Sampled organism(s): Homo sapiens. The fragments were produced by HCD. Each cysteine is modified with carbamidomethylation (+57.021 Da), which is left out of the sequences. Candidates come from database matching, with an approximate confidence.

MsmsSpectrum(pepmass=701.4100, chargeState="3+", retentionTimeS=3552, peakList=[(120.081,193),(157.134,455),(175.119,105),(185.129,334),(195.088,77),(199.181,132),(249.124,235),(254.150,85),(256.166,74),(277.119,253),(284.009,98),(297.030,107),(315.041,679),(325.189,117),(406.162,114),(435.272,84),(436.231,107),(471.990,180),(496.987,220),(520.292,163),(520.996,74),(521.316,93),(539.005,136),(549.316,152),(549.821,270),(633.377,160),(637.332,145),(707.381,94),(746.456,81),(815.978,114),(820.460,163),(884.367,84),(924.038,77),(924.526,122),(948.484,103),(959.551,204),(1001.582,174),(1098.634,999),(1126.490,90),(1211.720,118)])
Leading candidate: ALASILQGHLPPSALLTMLR (90%)
Modified residues: none; Formula: C95H164N26O25S; Error: +0.0 ppm; Share of listed intensity explained: 48%; Bond coverage: 9 of 19; Protein: BLOC-2 complex member HPS6 (HPS6, Q86YV9); Location: 437-456; Neutral mass: 2101.208 Da; Order not shown by the fragments: A1-L2, S4-H9, P12-A14, T17-L19
Marked peaks:
y10	1098.634
a2	157.134
b2	185.129
y10 2+	549.821
y18 2+	959.551
y9	1001.582
y4	520.292
y5	633.377
y11	1211.720
b4-H2O	325.189
internal LQGH	436.231
y1	175.119
y6	746.456
y17 2+	924.038
internal GH	195.088
b3	256.166